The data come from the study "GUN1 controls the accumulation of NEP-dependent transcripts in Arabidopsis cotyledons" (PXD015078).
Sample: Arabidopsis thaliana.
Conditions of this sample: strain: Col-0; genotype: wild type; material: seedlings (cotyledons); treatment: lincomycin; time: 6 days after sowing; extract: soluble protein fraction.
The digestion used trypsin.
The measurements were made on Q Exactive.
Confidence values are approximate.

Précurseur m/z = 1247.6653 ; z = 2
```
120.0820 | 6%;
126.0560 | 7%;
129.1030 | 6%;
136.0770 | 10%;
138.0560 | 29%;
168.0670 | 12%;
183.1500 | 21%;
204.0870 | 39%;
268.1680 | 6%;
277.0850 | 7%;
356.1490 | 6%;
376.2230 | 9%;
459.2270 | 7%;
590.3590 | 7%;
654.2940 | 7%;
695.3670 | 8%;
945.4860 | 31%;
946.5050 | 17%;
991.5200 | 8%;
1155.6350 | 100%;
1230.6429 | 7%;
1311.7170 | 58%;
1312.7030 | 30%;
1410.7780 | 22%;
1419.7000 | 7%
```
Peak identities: y(1)-H2O (129.10), internal PIG (268.17), b(2) (277.09), y(4) (376.22), y(6) (590.36), b(7)-H2O (654.29), y(9) (945.49), y(11) (1155.64), y(13) (1311.72), y(14) (1410.78)
First choice: EM[Oxidation]PIGGAALDLVGVPLPEETISAAK
Conf.: 0.90
Runners-up: n/a
Mods: oxidation on M2
Molecular formula: C110H184N26O37S
Theoretical neutral mass: 2493.3036 Da
Error: +5.0 ppm
Share of listed intensity explained: 54%
Residues the ladder does not order: E1-M2, P3-L11, G13-V14, P15-L16, P17-E19, T20-I21, S22-K25